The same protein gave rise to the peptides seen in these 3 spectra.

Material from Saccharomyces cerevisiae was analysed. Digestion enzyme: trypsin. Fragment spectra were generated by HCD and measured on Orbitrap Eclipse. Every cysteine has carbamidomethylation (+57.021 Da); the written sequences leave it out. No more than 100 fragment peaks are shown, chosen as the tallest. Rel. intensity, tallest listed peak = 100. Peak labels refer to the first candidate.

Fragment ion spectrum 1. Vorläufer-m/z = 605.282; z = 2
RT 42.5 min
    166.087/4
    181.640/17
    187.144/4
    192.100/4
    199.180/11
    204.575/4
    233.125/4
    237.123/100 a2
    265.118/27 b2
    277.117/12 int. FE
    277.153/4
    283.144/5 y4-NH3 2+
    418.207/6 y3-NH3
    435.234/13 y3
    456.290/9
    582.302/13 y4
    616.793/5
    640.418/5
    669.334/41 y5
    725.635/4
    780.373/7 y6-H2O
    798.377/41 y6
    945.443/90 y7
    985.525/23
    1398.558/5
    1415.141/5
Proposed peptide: TYFESFPYR (prob. 99%)

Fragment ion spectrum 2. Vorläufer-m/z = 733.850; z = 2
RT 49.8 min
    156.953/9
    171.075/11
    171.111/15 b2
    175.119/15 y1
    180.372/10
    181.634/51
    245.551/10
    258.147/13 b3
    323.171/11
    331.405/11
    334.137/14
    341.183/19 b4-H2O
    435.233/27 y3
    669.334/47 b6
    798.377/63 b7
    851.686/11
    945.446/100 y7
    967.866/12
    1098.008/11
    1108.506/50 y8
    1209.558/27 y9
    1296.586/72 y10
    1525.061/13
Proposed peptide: AVSTYFESFPYR (prob. 99%)

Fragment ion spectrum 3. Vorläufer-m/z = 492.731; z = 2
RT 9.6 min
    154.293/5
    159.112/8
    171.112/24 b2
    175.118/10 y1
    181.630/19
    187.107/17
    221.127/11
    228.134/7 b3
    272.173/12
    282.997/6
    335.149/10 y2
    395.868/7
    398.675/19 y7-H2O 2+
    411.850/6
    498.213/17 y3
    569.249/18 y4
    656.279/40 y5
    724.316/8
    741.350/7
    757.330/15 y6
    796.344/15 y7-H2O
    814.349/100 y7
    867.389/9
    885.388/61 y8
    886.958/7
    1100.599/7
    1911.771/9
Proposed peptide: VAGTSAYCR (prob. 99%)

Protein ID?
Serine hydroxymethyltransferase, cytosolic (SHM2, P37291).

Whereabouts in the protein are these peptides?
AVSTYFESFPYR (153-164), TYFESFPYR (156-164), VAGTSAYCR (190-198).

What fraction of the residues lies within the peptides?
Out of 469 residues, 21; that is 4%.